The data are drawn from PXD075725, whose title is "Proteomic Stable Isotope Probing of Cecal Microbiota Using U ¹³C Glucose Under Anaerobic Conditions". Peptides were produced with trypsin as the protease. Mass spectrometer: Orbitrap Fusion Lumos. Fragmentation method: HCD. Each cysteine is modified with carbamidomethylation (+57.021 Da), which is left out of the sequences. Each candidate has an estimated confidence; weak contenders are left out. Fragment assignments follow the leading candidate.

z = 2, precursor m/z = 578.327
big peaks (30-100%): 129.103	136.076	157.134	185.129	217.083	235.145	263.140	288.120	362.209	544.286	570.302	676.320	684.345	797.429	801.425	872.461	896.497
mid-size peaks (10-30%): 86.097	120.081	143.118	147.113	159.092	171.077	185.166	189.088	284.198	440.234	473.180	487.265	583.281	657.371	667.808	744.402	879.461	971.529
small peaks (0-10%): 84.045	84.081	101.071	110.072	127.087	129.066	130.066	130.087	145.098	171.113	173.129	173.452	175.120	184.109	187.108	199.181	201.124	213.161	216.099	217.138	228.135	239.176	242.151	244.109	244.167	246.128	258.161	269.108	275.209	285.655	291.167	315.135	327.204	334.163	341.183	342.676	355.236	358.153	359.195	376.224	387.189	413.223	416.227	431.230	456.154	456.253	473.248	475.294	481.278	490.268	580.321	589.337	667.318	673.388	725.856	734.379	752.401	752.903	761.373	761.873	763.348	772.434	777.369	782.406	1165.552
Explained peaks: 175.12 -> y1 +R | 487.27 -> y4 +PTN | 544.29 -> y5 +G | 657.37 -> y6 +I | 744.40 -> y7 +S | 801.43 -> y8 +G | 872.46 -> y9 +A | 971.53 -> y10 +V | 185.13 -> b2 +AL | 284.20 -> b3 +V | 355.24 -> b4 +A | 481.28 -> b6-H2O | 157.13 -> a2 | 216.10 -> internal-AGS | 228.14 -> internal-VAG | 86.10 -> immonium L/I
Putative peptide: ALVAGSIGPTNR, secure
Elemental formula: C49H86N16O16 | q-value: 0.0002 | Order taken from the database: A1-L2, P9-N11